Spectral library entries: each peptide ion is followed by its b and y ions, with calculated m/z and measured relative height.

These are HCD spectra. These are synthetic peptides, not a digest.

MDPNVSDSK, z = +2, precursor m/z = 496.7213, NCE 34
147.113 = 8 [y1]
234.145 = 66 [y2]
247.075 = 32 [b2]
349.172 = 9 [y3]
373.688 = 67 [y7²⁺]
436.204 = 39 [y4]
535.272 = 32 [y5]
649.315 = 44 [y6]
746.368 = 100 [y7]
861.395 = 13 [y8]

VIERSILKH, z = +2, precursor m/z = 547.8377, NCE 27
156.077 = 89 [y1]
213.160 = 1 [b2]
284.172 = 6 [y2]
377.240 = 1 [y6²⁺]
397.256 = 2 [y3]
470.303 = 1 [b8²⁺]
498.303 = 3 [b4]
698.420 = 4 [b6]
811.504 = 17 [b7]
882.516 = 3 [y7]
939.599 = 100 [b8]

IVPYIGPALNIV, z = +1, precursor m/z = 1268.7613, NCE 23
586.360 = 4 [b5]
626.387 = 17 [y6]
643.381 = 2 [b6]
683.409 = 39 [y7]
796.493 = 14 [y8]
811.471 = 6 [b8]
924.555 = 23 [b9]
959.556 = 1 [y9]
1038.598 = 15 [b10]
1056.609 = 100 [y10]
1151.682 = 36 [b11]
1155.677 = 1 [y11]